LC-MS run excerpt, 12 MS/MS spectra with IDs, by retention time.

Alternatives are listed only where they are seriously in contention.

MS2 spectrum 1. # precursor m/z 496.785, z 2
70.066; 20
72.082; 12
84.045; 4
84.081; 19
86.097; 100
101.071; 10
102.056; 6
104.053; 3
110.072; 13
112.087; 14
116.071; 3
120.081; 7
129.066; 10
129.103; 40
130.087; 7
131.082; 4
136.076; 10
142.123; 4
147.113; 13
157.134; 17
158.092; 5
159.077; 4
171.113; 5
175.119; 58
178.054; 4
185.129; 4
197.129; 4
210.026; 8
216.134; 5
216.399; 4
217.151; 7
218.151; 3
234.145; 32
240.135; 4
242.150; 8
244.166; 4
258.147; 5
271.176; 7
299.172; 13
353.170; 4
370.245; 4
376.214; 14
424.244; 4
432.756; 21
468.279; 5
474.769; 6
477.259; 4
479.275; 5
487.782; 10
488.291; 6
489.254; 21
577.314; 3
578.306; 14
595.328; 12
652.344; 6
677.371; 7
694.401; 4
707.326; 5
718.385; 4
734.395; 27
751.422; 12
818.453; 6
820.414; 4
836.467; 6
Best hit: GAIGVTYRR
Certainty: 99%
Molecular formula: C43H73N15O12
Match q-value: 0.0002
Peak annotations:
immonium V: 72.082
immonium L/I: 86.097
a2: 101.071
immonium R-NH3: 112.087
b2: 129.066
immonium Y: 136.076
int AI-CO: 157.134
y1-NH3: 158.092
int IG: 171.113
y1: 175.119
int AI: 185.129
int GVT-H2O: 240.135
b3: 242.150
int GVT: 258.147
a4: 271.176
b4: 299.172
y6++: 376.214
y7-NH3++: 424.244
y7++: 432.756
y8++: 468.279
y3-NH3: 477.259
parent-H2O++: 487.782
y4-NH3: 578.306
y4: 595.328
y5-NH3: 677.371
y5: 694.401
y6-NH3: 734.395
y6: 751.422
b8: 818.453

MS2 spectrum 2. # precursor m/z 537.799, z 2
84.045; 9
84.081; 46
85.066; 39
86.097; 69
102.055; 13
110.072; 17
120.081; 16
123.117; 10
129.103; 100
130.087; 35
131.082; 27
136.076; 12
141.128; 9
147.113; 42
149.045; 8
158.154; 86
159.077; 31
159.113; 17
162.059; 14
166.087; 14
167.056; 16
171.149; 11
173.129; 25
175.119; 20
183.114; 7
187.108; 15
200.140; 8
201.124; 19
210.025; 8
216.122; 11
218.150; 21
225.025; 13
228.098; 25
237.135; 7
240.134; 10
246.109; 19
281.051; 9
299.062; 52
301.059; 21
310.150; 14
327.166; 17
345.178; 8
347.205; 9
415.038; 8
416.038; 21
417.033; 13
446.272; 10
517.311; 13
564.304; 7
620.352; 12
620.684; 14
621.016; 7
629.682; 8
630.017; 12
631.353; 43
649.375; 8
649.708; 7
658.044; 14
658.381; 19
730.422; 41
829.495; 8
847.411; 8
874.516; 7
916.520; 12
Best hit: SASVVNAVTAR
Certainty: 99%
Molecular formula: C44H79N15O16
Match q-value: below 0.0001
Peak annotations:
a2: 131.082
b2: 159.077
y1: 175.119
b3-H2O: 228.098
b3: 246.109
b4-H2O: 327.166
b4: 345.178
y3: 347.205
y4: 446.272
y5: 517.311
y6: 631.353
y7: 730.422
y8: 829.495
y9: 916.520

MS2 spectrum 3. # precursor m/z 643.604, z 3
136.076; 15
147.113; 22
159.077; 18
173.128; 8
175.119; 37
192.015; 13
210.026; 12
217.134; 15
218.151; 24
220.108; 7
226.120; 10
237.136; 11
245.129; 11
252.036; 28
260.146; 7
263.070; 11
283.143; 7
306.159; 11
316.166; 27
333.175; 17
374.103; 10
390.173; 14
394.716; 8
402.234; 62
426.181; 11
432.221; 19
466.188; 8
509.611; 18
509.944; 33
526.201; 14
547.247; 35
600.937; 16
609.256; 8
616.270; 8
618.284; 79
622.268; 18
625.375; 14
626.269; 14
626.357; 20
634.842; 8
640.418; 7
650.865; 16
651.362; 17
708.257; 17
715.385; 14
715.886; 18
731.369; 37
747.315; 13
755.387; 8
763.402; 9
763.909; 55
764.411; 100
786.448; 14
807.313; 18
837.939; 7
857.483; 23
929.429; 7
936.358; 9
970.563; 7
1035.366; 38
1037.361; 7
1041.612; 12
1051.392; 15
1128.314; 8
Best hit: SSDRM[+15.9949]DVEDM[+15.9949]LADQER
Certainty: 99%
Molecular formula: C73H121N23O34S2
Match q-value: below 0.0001
Peak annotations:
y1: 175.119
y3: 432.221
b9++: 526.201
y4: 547.247
y5: 618.284
parent-CH4SO+++: 622.268
b6: 708.257
y6: 731.369
y8-CH4SO: 929.429
b8: 936.358
b9: 1051.392

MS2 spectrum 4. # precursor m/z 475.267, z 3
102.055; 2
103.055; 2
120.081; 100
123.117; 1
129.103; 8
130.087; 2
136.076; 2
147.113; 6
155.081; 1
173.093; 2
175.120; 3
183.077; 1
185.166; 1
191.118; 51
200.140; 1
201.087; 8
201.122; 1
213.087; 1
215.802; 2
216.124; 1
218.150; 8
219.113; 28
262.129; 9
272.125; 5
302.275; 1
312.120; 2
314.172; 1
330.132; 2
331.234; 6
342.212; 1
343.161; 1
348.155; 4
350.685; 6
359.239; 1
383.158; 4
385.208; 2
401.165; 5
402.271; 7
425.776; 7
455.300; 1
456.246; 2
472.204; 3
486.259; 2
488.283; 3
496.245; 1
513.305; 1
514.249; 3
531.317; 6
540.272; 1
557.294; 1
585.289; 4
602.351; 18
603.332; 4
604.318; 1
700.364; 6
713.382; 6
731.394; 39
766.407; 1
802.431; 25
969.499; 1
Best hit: INKVPATPDEALR
Certainty: 90%
Molecular formula: C62H106N18O20
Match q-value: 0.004
Peak annotations:
immonium E: 102.055
y1: 175.120
a2: 200.140
y3-NH3: 342.212
y6++: 350.685
y3: 359.239
b4: 455.300
y4: 488.283
y6: 700.364
y9: 969.499
Probably mixed in: FAEAEALAK, 2+, precursor 475.25. Ions: y1 147.113, y2 218.150, b2 219.113, y3 331.234, b3 348.155, y4 402.271, y5 531.317, y6 602.351, y7 731.394, y8 802.431

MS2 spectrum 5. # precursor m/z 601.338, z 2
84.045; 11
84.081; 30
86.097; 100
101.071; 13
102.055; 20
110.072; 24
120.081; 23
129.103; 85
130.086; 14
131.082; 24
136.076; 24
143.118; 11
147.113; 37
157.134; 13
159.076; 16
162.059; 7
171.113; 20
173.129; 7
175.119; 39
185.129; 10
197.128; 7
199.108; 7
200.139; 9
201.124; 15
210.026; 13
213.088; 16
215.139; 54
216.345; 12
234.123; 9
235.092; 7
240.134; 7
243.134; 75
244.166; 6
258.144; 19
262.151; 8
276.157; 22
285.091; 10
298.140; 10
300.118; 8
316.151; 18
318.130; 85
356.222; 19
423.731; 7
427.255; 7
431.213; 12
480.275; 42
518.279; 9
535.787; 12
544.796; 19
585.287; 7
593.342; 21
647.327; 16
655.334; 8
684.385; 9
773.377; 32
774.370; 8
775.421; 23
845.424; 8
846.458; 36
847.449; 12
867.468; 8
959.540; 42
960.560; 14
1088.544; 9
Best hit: LELAKELEEK
Certainty: 99%
Molecular formula: C53H92N12O19
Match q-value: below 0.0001
Peak annotations:
immonium E-H2O: 84.045
immonium K-NH3: 84.081
immonium L/I: 86.097
immonium E: 102.055
y1-H2O: 129.103
y1-NH3: 130.086
y1: 147.113
int LA-CO: 157.134
int LA: 185.129
int AK: 200.139
a2: 215.139
b2: 243.134
y2-H2O: 258.144
y2: 276.157
b3: 356.222
y7++: 423.731
b4: 427.255
y8++: 480.275
y4: 518.279
y9-H2O++: 535.787
y9++: 544.796
y5: 647.327
b6: 684.385
y6: 775.421
y7: 846.458
y8: 959.540

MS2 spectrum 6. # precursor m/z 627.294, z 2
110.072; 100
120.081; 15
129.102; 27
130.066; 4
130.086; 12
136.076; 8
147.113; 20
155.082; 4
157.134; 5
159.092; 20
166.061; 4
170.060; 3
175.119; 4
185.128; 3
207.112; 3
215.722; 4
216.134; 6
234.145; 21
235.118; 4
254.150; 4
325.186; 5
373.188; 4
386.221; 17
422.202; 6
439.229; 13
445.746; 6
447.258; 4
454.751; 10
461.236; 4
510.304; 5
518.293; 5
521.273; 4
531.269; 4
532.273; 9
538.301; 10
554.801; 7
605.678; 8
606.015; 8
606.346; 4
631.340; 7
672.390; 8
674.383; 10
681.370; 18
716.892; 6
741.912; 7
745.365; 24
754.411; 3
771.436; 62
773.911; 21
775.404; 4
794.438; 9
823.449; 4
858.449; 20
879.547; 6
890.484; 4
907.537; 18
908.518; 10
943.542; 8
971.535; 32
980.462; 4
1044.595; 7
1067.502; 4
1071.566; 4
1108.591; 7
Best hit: WSDAYVAGADAK
Certainty: 90%
Molecular formula: C56H80N14O19
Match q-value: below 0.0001
Peak annotations:
y1-H2O: 129.102
y1-NH3: 130.086
immonium Y: 136.076
y1: 147.113
immonium W: 159.092
y5: 461.236
y6: 532.273
y7: 631.340
y10: 980.462
y11: 1067.502
Probably mixed in: RQM[+15.9949]VVDIIHPGVANVSK, 3+, precursor 627.01. Ions: y2 234.145, y4 447.258, y5 518.293, b4 531.269, y7 674.383, b6 745.365, y8 771.436, b7 858.449, b8 971.535, b9 1108.591

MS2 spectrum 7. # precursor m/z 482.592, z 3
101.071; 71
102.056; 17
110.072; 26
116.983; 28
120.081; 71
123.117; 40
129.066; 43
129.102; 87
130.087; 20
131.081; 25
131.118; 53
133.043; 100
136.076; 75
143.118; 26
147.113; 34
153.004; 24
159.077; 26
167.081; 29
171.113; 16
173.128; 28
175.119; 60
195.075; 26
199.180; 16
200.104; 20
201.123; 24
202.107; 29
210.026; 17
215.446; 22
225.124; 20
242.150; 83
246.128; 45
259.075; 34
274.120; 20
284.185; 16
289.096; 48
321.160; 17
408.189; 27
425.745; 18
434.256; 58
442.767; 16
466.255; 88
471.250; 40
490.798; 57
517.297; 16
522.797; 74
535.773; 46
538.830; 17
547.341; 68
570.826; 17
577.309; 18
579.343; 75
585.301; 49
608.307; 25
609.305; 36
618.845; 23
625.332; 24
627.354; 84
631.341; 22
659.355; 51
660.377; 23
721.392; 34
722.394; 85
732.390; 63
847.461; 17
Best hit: ASSVAQAVTNLQEK
Certainty: 90%
Molecular formula: C60H104N18O23
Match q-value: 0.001
Peak annotations:
immonium Q: 101.071
immonium E: 102.056
y1-H2O: 129.102
y1-NH3: 130.087
a2: 131.081
y1: 147.113
b2: 159.077
y4: 517.297
y5: 631.341
y6: 732.390

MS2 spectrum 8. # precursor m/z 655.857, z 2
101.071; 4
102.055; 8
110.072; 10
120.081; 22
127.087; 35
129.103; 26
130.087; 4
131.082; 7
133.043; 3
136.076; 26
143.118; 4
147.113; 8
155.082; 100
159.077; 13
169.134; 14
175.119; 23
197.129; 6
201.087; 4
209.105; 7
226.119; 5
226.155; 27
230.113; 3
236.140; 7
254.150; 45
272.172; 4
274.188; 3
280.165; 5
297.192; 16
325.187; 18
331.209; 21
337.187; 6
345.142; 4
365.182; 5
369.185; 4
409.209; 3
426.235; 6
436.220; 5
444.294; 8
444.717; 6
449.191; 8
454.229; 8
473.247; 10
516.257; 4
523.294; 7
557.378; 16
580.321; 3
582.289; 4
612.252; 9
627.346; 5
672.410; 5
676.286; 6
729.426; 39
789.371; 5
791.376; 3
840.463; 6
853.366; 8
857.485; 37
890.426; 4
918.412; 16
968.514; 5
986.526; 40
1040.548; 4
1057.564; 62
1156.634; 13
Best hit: GPVAEQGDLIGVR
Certainty: 99%
Molecular formula: C56H95N17O19
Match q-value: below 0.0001
Peak annotations:
immonium Q: 101.071
immonium E: 102.055
a2: 127.087
b2: 155.082
int PV-CO: 169.134
y1: 175.119
int PV: 197.129
int AE: 201.087
a3: 226.155
b3-H2O: 236.140
b3: 254.150
y2: 274.188
a4: 297.192
b4: 325.187
y3: 331.209
a5: 426.235
b5-H2O: 436.220
y4: 444.294
b5: 454.229
y5: 557.378
b6: 582.289
y12++: 627.346
y6: 672.410
y7: 729.426
y8-NH3: 840.463
y8: 857.485
y9-H2O: 968.514
y9: 986.526
y10-NH3: 1040.548
y10: 1057.564
y11: 1156.634

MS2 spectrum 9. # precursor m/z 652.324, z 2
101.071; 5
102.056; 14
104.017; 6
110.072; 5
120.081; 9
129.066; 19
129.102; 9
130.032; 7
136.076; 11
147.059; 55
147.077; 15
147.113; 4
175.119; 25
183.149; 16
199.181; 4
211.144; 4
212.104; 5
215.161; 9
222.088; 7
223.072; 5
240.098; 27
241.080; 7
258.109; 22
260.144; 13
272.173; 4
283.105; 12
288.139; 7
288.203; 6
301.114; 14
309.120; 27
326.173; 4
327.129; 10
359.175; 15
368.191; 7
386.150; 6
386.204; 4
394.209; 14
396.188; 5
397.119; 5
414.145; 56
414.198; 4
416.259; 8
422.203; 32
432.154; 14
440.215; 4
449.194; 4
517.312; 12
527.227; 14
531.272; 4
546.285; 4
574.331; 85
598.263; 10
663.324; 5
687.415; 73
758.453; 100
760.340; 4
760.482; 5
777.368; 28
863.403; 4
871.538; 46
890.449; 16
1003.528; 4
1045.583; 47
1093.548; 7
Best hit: EGNLINTLC[+57.0215]NR
Certainty: 90%
Molecular formula: C52H90N18O19S
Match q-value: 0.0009
Peak annotations:
a1: 102.056
y1: 175.119
b3-H2O: 283.105
b3: 301.114
a4: 386.204
b4-H2O: 396.188
b4: 414.198
y3: 449.194
y5: 663.324
y6-NH3: 760.340
y6: 777.368
y7: 890.449
y8: 1003.528

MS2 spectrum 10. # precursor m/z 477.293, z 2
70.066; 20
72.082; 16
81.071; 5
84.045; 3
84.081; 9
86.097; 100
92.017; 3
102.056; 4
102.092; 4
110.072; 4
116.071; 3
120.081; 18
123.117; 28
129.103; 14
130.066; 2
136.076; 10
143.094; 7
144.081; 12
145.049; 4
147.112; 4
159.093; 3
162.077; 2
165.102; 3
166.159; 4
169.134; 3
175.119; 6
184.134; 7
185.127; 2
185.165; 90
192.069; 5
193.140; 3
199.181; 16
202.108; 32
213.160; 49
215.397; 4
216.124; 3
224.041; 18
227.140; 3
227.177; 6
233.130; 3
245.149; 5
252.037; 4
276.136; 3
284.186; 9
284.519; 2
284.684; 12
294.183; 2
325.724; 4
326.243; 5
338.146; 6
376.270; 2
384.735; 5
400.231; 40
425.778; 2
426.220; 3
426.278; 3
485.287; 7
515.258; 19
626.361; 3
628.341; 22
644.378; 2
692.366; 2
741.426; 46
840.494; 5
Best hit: IVLLDQRP
Certainty: 99%
Molecular formula: C43H76N12O12
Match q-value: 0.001
Peak annotations:
immonium P: 70.066
immonium V: 72.082
immonium Q-NH3: 84.045
immonium L/I: 86.097
y1: 116.071
a2: 185.165
int LL-CO: 199.181
b2: 213.160
int LL: 227.177
b3: 326.243
y3: 400.231
y4: 515.258
y5: 628.341
y6: 741.426
y7: 840.494

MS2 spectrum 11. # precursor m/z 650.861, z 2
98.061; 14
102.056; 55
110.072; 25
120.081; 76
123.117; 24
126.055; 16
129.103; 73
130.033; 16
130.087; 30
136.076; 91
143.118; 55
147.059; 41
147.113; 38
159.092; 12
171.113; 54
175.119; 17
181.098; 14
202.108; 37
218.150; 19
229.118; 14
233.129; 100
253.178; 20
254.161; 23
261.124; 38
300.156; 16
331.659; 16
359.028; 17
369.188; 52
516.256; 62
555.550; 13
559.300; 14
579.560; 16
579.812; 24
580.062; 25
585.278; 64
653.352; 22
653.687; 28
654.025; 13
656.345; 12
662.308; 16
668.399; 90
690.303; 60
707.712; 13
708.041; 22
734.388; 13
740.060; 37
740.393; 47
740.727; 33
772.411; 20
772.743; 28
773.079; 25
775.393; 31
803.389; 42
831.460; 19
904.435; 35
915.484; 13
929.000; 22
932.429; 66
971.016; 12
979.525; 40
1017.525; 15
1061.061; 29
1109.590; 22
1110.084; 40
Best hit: AVLDAYPPIVDK
Certainty: 90%
Molecular formula: C61H97N13O18
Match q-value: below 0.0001
Peak annotations:
y1-H2O: 129.103
y1-NH3: 130.087
immonium Y: 136.076
a2: 143.118
y1: 147.113
b2: 171.113
y6: 668.399
y7: 831.460
y9: 1017.525

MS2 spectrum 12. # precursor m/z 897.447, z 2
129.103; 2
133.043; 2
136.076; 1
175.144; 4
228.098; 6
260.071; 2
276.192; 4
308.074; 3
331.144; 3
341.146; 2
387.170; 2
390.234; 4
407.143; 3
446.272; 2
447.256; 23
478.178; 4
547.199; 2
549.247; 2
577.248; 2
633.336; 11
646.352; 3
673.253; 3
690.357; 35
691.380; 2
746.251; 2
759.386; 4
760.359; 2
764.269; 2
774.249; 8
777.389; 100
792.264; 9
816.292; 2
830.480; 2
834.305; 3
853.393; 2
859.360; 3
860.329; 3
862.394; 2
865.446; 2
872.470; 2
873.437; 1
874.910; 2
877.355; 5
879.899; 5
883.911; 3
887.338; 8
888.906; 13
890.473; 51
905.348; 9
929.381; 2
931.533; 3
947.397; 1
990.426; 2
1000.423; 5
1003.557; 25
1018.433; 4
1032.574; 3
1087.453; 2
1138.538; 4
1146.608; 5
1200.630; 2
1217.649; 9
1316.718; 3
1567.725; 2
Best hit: AVC[+57.0215]M[+15.9949]VANTTAIAEALSR
Certainty: 90%
Molecular formula: C73H128N22O26S2
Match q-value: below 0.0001
Peak annotations:
immonium C(cam): 133.043
b3: 331.144
y4: 446.272
b4: 478.178
b5: 577.248
y6: 646.352
y8: 830.480
parent-CH4SO++: 865.446
b9-NH3: 947.397
b10-NH3: 1018.433
y10: 1032.574
y11: 1146.608
y12-NH3: 1200.630
y12: 1217.649
y13: 1316.718

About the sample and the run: The biological source of the sample is Ectocarpus siliculosus. Recorded for this sample: strain: Ec32; material: histones from isolated nuclei; extract: acid-extracted histones, SDS-PAGE gel band, protease digest. The peptides come from proteins digested with trypsin. Acquisition details: instrument Q Exactive HF-X, fragmentation HCD.